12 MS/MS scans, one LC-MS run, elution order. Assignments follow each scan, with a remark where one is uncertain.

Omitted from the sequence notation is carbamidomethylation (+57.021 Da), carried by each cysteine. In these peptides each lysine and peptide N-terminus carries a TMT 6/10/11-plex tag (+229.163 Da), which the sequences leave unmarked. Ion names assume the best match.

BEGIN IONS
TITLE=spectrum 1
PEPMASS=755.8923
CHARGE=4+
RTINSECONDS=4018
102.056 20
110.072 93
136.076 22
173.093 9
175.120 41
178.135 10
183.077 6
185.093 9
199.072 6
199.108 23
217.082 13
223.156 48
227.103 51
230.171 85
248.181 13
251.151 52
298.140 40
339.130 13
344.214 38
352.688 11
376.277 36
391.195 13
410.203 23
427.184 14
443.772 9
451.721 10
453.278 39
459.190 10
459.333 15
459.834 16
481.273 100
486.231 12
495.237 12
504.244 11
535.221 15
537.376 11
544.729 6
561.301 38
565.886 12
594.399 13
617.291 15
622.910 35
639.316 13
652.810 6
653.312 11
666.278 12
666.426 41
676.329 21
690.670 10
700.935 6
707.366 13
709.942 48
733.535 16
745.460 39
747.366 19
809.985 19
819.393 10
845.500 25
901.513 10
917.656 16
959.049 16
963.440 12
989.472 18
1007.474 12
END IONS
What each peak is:
376.277,y1
733.535,y2
917.656,y4
459.333,y4++
537.376,y6++
565.886,y7++
594.399,y8++
622.910,y9++
666.426,y10++
709.942,y11++
745.460,y12++
809.985,y13++
845.500,y14++
344.214,b1
481.273,b2
459.190,b6++
666.278,b10++
700.935,y11-H2O++
901.513,y15-NH3++
561.301,b3-NH3
352.688,b5-H3PO4++
819.393,b6-H3PO4
410.203,b6-H3PO4++
1007.474,b8-H3PO4
504.244,b8-H3PO4++
617.291,b10-H3PO4++
652.810,b11-H3PO4++
453.278,a2
185.093,internal-SP
199.072,internal-DT-H2O
199.108,internal-PE-CO
217.082,internal-DT
227.103,internal-PE
298.140,internal-PEA
427.184,internal-PEAE
102.056,Imm-E
110.072,Imm-H
230.171,tag ion
459.834,y4++ M+1
Suggested sequence: NHPGS[Phospho]DTSPEAEASSGGGGVALKK
Posterior probability: 0.95
Elemental formula: C116[13C]12H210N32[15N]3O46P
Intensity explained: 71%
Organism: Mus musculus
Precursor neutral mass: 3019.540 Da
Residues the ladder does not order: P3-D6, T7-E10, G19-V20, A21-L22

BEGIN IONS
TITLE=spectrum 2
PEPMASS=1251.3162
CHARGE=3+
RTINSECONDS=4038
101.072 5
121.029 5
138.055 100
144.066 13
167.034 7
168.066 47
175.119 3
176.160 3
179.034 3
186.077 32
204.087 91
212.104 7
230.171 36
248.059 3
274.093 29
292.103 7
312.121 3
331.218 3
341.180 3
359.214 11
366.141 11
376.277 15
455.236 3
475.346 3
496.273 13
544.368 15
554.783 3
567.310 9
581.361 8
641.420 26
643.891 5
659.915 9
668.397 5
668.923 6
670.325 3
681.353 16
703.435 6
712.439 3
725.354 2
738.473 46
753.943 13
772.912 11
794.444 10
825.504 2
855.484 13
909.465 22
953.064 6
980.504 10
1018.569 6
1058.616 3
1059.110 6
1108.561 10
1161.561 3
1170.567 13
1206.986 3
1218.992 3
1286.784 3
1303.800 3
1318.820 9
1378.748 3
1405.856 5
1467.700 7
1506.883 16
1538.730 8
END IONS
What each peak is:
376.277,y1
544.368,y3
641.420,y4
738.473,y5
825.504,y6
668.923,y9++
359.214,b1
496.273,b2
567.310,b3
681.353,b4
341.180,b4++
794.444,b5
909.465,b6
455.236,b6++
980.504,b7
1108.561,b8
554.783,b8++
670.325,b11++
1467.700,b12
1538.730,b13
1318.820,y9-H2O
659.915,y9-H2O++
1405.856,y10-H3PO4
703.435,y10-H3PO4++
953.064,y15-H3PO4++
1058.616,y17-H3PO4++
725.354,b12-H2O++
331.218,a1
101.072,Imm-Q
230.171,tag ion
1059.110,y17-H3PO4++ M+1
Suggested sequence: EHANIDAQSGSQAPNPSTTIS[Phospho]PGKSPPPAK
Posterior probability: 0.70
Alternative assignments: EHANIDAQSGSQAPNPSTTISPGKS[Phospho]PPPAK, probability 0.20; EHANIDAQSGSQAPNPS[Phospho]TTISPGKSPPPAK, probability 0.05
The peaks do not settle the modification site.
Organism: Mus musculus
Precursor neutral mass: 3750.927 Da

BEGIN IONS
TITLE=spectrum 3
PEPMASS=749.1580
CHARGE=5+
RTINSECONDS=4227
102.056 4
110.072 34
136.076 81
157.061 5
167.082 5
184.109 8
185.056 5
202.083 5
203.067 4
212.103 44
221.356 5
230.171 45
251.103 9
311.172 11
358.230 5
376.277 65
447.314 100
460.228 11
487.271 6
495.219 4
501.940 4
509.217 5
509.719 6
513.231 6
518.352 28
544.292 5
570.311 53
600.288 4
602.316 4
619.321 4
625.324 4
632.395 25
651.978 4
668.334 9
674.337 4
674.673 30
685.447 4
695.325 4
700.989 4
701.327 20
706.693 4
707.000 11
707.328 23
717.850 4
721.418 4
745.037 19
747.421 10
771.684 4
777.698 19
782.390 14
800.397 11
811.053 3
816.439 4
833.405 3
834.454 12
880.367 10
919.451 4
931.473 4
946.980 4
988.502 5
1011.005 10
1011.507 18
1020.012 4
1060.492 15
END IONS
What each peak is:
376.277,y1
447.314,y2
518.352,y3
632.395,y4
747.421,y5
834.454,y6
358.230,b1
487.271,b2
880.367,b5
509.217,b6++
707.000,b15+++
816.439,y6-H2O
931.473,y7-NH3
570.311,b3-H3PO4
782.390,b5-H3PO4
919.451,b6-H3PO4
460.228,b6-H3PO4++
1011.005,b15-H3PO4++
184.109,internal-PN-CO
185.056,internal-SD-H2O
202.083,internal-NS
203.067,internal-SD
212.103,internal-PN
311.172,internal-PNV
513.231,internal-PNVSD
721.418,internal-HPKE
102.056,Imm-E
110.072,Imm-H
136.076,Imm-Y
230.171,tag ion
509.719,b6++ M+1
1011.507,b15-H3PO4++ M+1
Suggested sequence: QET[Phospho]PDHPKEGASSSEPNVSDYNSDNAAK
Posterior probability: 0.90
Elemental formula: C145[13C]12H245N39[15N]3O61P
Intensity explained: 72%
Organism: Mus musculus
Precursor neutral mass: 3740.754 Da
Residues the ladder does not order: T3-D5, P7-E15, P16-N22

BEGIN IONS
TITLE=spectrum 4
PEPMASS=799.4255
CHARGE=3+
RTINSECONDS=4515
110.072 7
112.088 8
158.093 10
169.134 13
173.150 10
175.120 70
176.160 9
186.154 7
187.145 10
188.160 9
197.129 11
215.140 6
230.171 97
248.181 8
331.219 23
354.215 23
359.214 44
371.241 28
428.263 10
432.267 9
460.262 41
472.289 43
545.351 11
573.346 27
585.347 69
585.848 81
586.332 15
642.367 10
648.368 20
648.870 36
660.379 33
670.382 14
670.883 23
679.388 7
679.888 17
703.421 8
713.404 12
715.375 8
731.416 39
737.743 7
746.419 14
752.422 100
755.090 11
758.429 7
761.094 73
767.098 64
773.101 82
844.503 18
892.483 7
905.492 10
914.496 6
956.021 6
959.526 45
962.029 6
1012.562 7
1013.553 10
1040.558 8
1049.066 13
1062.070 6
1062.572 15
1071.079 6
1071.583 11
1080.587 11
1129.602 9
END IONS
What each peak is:
175.120,y1
371.241,y3
472.289,y4
586.332,y5
715.375,y6
585.347,y8++
359.214,b1
460.262,b2
573.346,b3
660.379,b4
731.416,b5
844.503,b6
959.526,b7
158.093,y1-NH3
354.215,y3-NH3
670.382,y10-H3PO4++
642.367,b4-H2O
713.404,b5-H2O
1129.602,b9-H3PO4
331.219,a1
432.267,a2
545.351,a3
703.421,a5
169.134,internal-PV-CO
187.145,internal-TI-CO
197.129,internal-PV
215.140,internal-TI
112.088,Imm-R-NH3
230.171,tag ion
585.848,y8++ M+1
Suggested sequence: ETISAIDTS[Phospho]PKENTPVR
Posterior probability: 0.90
Alternative assignments: ETISAIDT[Phospho]SPKENTPVR, probability 0.10
The peaks do not settle the modification site.
Elemental formula: C94[13C]8H173N24[15N]2O37P
Intensity explained: 56%
Organism: Mus musculus
Precursor neutral mass: 2395.255 Da
Residues the ladder does not order: T8-S9, P10-K11, P15-V16

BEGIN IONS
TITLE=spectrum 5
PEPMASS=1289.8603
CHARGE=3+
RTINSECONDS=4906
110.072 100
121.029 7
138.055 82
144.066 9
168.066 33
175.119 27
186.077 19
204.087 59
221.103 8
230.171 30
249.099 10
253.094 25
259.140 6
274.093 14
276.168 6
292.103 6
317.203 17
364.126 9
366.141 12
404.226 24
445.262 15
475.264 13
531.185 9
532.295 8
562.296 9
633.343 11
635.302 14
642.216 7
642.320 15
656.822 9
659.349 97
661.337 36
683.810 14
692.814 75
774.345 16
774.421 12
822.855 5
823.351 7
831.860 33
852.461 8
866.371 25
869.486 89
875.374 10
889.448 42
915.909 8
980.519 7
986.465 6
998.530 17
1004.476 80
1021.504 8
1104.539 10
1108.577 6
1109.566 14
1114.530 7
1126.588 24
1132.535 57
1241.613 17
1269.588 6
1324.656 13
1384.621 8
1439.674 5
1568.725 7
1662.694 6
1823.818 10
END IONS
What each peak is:
175.119,y1
276.168,y2
404.226,y4
475.264,y5
562.296,y6
659.349,y7
869.486,y9
998.530,y10
1126.588,y11
1241.613,y12
317.203,b1
445.262,b2
532.295,b3
661.337,b4
774.421,b5
889.448,b6
1004.476,b7
1132.535,b8
1269.588,b9
635.302,b9++
1384.621,b10
692.814,b10++
774.345,b11++
831.860,b12++
259.140,y2-NH3
642.320,y7-NH3
852.461,y9-NH3
980.519,y10-H2O
1108.577,y11-H2O
1109.566,y11-NH3
1324.656,y13-H3PO4
1439.674,y14-H3PO4
1568.725,y15-H3PO4
986.465,b7-H2O
1114.530,b8-H2O
683.810,b10-H2O++
822.855,b12-H2O++
823.351,b12-NH3++
866.371,b13-H3PO4++
915.909,b14-H3PO4++
633.343,a4
1104.539,a8
253.094,internal-HD
531.185,internal-HDYD
110.072,Imm-H
230.171,tag ion
Suggested sequence: SQSELDDQHDYDS[Phospho]VASDEDT[Phospho]DQEPLPSAGATR
Posterior probability: 0.80
Alternative assignments: SQSELDDQHDYDSVAS[Phospho]DEDT[Phospho]DQEPLPSAGATR, probability 0.15
The peaks do not settle the modification site.
Organism: Mus musculus
Precursor neutral mass: 3866.559 Da

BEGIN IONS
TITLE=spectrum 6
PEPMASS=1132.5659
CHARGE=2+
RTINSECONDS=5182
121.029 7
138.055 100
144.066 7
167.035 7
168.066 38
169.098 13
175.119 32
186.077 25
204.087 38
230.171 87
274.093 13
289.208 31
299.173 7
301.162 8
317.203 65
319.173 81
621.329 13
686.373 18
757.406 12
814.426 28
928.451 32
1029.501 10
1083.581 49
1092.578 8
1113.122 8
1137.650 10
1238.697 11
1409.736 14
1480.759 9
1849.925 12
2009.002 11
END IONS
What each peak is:
175.119,y1
319.173,y3
317.203,b1
686.373,b6
757.406,b7
814.426,b8
1137.650,b11
1238.697,b12
301.162,y3-H2O
928.451,y9-H3PO4
1029.501,y10-H3PO4
1409.736,y14-H3PO4
289.208,a1
1083.581,prec-H3PO4++
230.171,tag ion
Suggested sequence: SPSGGAAGPLLTPSQS[Phospho]LDGSR
Posterior probability: 0.45
Alternative assignments: SPSGGAAGPLLTPS[Phospho]QSLDGSR, probability 0.40
The peaks do not settle the modification site.
Organism: Mus musculus
Precursor neutral mass: 2263.117 Da

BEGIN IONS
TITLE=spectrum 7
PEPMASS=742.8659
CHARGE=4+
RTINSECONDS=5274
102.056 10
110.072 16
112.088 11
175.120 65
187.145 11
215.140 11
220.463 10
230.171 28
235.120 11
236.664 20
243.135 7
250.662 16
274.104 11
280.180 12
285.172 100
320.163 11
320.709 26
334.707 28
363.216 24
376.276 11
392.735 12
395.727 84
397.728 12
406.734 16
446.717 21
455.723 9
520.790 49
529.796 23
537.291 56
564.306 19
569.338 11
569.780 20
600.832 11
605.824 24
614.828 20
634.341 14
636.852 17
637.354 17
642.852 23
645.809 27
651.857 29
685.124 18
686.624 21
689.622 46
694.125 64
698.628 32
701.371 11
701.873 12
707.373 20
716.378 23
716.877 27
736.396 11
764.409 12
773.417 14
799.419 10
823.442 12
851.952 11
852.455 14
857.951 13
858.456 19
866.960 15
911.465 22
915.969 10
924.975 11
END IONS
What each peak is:
175.120,y1
537.291,y4
395.727,y6++
250.662,b2++
455.723,b6++
569.780,b8++
773.417,y6-NH3
651.857,y12-H3PO4++
716.378,y13-H3PO4++
823.442,y15-H3PO4++
866.960,y16-H3PO4++
569.338,b3-H3PO4
285.172,b3-H3PO4++
334.707,b4-H3PO4++
363.216,b5-H3PO4++
406.734,b6-H3PO4++
446.717,b6-H2O++
520.790,b8-H3PO4++
564.306,b9-H3PO4++
614.828,b10-H3PO4++
764.409,b13-H3PO4++
187.145,internal-TI-CO
215.140,internal-TI
235.120,internal-PH
243.135,internal-IE
274.104,internal-EGS
102.056,Imm-E
110.072,Imm-H
112.088,Imm-R-NH3
230.171,tag ion
716.877,y13-H3PO4++ M+1
Suggested sequence: RNS[Phospho]VGSLDSTIEGSVISS[Phospho]PRPHQR
Posterior probability: 0.85
Alternative assignments: RNS[Phospho]VGSLDSTIEGSVIS[Phospho]SPRPHQR, probability 0.05
The peaks do not settle the modification site.
Elemental formula: C114[13C]4H201N38[15N]O46P2
Intensity explained: 56%
Organism: Mus musculus
Precursor neutral mass: 2967.434 Da
Residues the ladder does not order: R1-N2, S3-S6, L7-D8, S9-S18, P19-R20, P21-Q23

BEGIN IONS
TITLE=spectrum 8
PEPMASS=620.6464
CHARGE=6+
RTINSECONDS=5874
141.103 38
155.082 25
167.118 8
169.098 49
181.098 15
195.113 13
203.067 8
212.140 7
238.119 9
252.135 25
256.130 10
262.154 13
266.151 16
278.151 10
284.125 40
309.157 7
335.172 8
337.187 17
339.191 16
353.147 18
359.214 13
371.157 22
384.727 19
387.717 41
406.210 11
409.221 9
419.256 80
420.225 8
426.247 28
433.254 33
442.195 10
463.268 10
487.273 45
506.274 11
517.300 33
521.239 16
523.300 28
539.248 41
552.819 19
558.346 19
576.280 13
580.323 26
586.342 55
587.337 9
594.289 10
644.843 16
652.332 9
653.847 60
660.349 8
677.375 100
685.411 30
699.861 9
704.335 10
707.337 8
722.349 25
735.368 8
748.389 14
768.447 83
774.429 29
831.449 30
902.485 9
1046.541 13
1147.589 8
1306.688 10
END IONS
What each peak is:
426.247,y4
523.300,y5
262.154,y5++
580.323,y6
677.375,y7
339.191,y7++
774.429,y8
387.717,y8++
831.449,y9
902.485,y10
1046.541,y12
1147.589,y13
699.861,y16++
748.389,y17++
359.214,b1
487.273,b2
586.342,b3
685.411,b4
409.221,y4-NH3
506.274,y5-NH3
660.349,y7-NH3
768.447,b5-H3PO4
1306.688,b11-H3PO4
558.346,a3
141.103,internal-PA-CO
155.082,internal-PG
167.118,internal-PP-CO
169.098,internal-PA
195.113,internal-PP
203.067,internal-SD
238.119,internal-SPA-H2O
252.135,internal-PPG
256.130,internal-SPA
266.151,internal-PPA
284.125,internal-PAD
309.157,internal-GPPG
337.187,internal-PPAA
371.157,internal-PADS
406.210,internal-PGPPG
420.225,internal-PAPPG
442.195,internal-PAASD
539.248,internal-PPAASD
Suggested sequence: EQVVT[Phospho]PPAASDIPADSPAPAPPGPTGSAGPPGPPGPR
Posterior probability: 0.90
Elemental formula: C158[13C]4H254N42[15N]O55P
Intensity explained: 70%
Organism: Mus musculus
Precursor neutral mass: 3717.835 Da
Residues the ladder does not order: T5-A20, P22-P24, G26-S27, P34-R37

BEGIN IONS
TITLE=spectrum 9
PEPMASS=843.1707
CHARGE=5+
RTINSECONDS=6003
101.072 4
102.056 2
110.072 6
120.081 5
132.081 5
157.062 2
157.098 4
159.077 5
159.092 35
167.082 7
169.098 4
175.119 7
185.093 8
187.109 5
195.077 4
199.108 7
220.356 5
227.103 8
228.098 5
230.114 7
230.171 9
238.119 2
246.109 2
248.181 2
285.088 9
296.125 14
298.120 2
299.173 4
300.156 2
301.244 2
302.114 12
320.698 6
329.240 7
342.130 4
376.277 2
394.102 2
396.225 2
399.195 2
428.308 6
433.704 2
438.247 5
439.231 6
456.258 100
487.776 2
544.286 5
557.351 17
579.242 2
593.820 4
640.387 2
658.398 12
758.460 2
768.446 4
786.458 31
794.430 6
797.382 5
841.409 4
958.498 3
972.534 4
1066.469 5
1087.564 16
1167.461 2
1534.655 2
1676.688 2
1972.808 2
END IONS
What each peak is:
175.119,y1
456.258,y4
797.382,y7
399.195,y7++
329.240,b1
428.308,b2
557.351,b3
658.398,b4
786.458,b5
972.534,b6
1087.564,b7
438.247,y4-H2O
439.231,y4-NH3
433.704,y8-H3PO4++
1066.469,y19-H3PO4++
640.387,b4-H2O
768.446,b5-H2O
301.244,a1
758.460,a5
157.098,internal-SP-CO
159.077,internal-SA
167.082,internal-SP-H2O
169.098,internal-PA
185.093,internal-SP
187.109,internal-VS
199.108,internal-PE-CO
227.103,internal-PE
228.098,internal-SSA-H2O
230.114,internal-TQ
246.109,internal-SSA
302.114,internal-WD
342.130,internal-PED
394.102,internal-PES[Phospho]
101.072,Imm-Q
102.056,Imm-E
159.092,Imm-W
230.171,tag ion
Suggested sequence: VVETQWDVSSAASPES[Phospho]PEECARPEEPAS[Phospho]PEDPPSR
Posterior probability: 0.40
Alternative assignments: VVETQWDVSSAAS[Phospho]PESPEECARPEEPAS[Phospho]PEDPPSR, probability 0.25; VVETQWDVS[Phospho]SAASPESPEECARPEEPAS[Phospho]PEDPPSR, probability 0.10; VVETQWDVSS[Phospho]AASPESPEECARPEEPAS[Phospho]PEDPPSR, probability 0.10
The peaks do not settle the modification site.
Organism: Mus musculus
Precursor neutral mass: 4210.817 Da

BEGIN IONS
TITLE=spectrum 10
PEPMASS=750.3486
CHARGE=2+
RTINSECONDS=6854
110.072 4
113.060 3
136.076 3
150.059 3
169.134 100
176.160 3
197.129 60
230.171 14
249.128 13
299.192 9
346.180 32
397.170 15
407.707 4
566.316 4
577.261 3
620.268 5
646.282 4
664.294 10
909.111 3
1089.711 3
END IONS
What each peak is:
150.059,y1
249.128,y2
346.180,y3
397.170,b1
577.261,b3-H2O
664.294,b4-H3PO4
230.171,tag ion
Suggested sequence: S[Phospho]PTS[Phospho]PVPVPVM
Posterior probability: 0.60
Alternative assignments: S[Phospho]PT[Phospho]SPVPVPVM, probability 0.40
The peaks do not settle the modification site.
Organism: Mus musculus
Precursor neutral mass: 1498.683 Da

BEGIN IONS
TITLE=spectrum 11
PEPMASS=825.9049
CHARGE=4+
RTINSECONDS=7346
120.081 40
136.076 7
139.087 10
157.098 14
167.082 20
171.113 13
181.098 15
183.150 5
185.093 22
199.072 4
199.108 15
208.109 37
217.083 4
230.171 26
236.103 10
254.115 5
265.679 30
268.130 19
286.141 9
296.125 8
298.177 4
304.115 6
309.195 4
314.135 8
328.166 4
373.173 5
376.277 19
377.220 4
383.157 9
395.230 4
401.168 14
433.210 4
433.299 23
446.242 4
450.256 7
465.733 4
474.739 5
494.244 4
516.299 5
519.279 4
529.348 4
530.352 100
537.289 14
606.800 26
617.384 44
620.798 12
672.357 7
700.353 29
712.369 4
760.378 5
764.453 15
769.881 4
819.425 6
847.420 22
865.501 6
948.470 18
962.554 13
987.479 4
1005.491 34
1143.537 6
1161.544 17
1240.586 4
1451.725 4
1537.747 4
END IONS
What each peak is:
376.277,y1
433.299,y2
530.352,y3
265.679,y3++
617.384,y4
309.195,y4++
764.453,y5
865.501,y6
962.554,y7
450.256,b2
537.289,b3
700.353,b4
847.420,b5
948.470,b6
1005.491,b7
519.279,b3-H2O
987.479,b7-H2O
1161.544,b9-H3PO4
672.357,a4
819.425,a5
157.098,internal-SP-CO
167.082,internal-SP-H2O
171.113,internal-TP-CO
181.098,internal-TP-H2O
185.093,internal-SP
199.072,internal-SE-H2O
199.108,internal-TP
217.083,internal-SE
268.130,internal-PST-H2O
286.141,internal-PST
296.125,internal-PSE-H2O
298.177,internal-PLS
304.115,internal-SES
314.135,internal-PSE
373.173,internal-SPST
395.230,internal-PPLS
401.168,internal-PSES
433.210,internal-SPTF
120.081,Imm-F
136.076,Imm-Y
230.171,tag ion
Suggested sequence: GYSYFTGSS[Phospho]PPLSPSTPSESPTFSPGK
Posterior probability: 0.45
Alternative assignments: GYSYFTGSSPPLSPSTPSES[Phospho]PTFSPGK, probability 0.25; GYSYFTGS[Phospho]SPPLSPSTPSESPTFSPGK, probability 0.15; GYSYFTGSSPPLS[Phospho]PSTPSESPTFSPGK, probability 0.05
The peaks do not settle the modification site.
Organism: Mus musculus
Precursor neutral mass: 3299.590 Da

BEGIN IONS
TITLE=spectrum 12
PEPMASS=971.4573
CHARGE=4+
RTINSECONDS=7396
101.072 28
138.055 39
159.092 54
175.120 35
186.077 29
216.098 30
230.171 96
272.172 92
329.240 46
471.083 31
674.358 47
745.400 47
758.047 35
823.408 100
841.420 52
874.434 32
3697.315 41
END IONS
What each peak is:
175.120,y1
272.172,y2
329.240,b1
674.358,b4
745.400,b5
874.434,b6
823.408,y8-H3PO4
216.098,internal-SQ
101.072,Imm-Q
159.092,Imm-W
230.171,tag ion
Suggested sequence: VSEEAESQQWDTSKGDQVSQNGLPAEQGS[Phospho]PR
Posterior probability: 0.35
Alternative assignments: VSEEAES[Phospho]QQWDTSKGDQVSQNGLPAEQGSPR, probability 0.05; VSEEAESQQWDTSKGDQVS[Phospho]QNGLPAEQGSPR, probability 0.05
The peaks do not settle the modification site.
Precursor neutral mass: 3881.800 Da

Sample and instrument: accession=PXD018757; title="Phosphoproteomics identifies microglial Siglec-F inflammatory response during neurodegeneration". Origin (species): Mus musculus. Sample details: method: TMT labelled, phosphopeptide enrichment, LC-MS/MS. The digestion used trypsin. The technique used to fragment the peptides was HCD.